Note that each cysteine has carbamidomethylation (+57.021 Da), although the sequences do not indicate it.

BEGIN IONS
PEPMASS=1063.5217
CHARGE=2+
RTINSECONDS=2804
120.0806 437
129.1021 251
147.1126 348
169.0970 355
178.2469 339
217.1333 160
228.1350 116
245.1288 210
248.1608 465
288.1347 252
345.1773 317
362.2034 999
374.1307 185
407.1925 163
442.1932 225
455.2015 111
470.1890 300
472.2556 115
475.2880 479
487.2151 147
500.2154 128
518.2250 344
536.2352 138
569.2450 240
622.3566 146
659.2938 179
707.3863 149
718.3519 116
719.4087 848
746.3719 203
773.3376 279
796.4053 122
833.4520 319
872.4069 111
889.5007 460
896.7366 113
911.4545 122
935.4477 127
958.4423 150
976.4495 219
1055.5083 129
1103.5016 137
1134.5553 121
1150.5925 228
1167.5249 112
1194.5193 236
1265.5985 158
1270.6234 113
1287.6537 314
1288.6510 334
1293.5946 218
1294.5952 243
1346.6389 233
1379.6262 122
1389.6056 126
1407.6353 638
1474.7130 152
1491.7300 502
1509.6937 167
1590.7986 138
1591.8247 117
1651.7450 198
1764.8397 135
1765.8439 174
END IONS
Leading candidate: GTFTEVGFHW[Dioxidation]VNPFINTK
Confidence: probable
Other possibilities: none found
Precursor error: +0.9 ppm; Explained intensity: 70%; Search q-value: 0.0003; Precursor neutral mass: 2125.029 Da
Fragment matches: 120.0806 (imm(F)), 129.1021 (y1-H2O), 147.1126 (y1), 217.1333 (internal-PF-CO), 228.1350 (internal-IN), 245.1288 (internal-PF), 248.1608 (y2), 288.1347 (b3-H2O), 345.1773 (y3-NH3), 362.2034 (y3), 407.1925 (b4), 455.2015 (internal-HW[Dioxidation]V), 472.2556 (internal-NPFI), 475.2880 (y4), 518.2250 (b5-H2O), 536.2352 (b5), 569.2450 (internal-HW[Dioxidation]VN), 622.3566 (y5), 719.4087 (y6), 746.3719 (y12(2+)), 833.4520 (y7), 958.4423 (b9-H2O), 976.4495 (b9), 1150.5925 (y9), 1194.5193 (b10), 1265.5985 (a11), 1270.6234 (y10-NH3), 1287.6537 (y10), 1288.6510 (y10+i), 1293.5946 (b11), 1294.5952 (b11+i), 1407.6353 (b12), 1474.7130 (y12-NH3), 1491.7300 (y12), 1590.7986 (y13), 1651.7450 (b14), 1764.8397 (b15), 1765.8439 (b15+i)

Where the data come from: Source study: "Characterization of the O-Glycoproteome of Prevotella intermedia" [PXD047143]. The origin of the sample is Prevotella intermedia ATCC 25611 = DSM 20706. Conditions of this sample: strain: ATCC 25611. The peptides result from digestion with trypsin. The spectra were recorded on Orbitrap Fusion Lumos.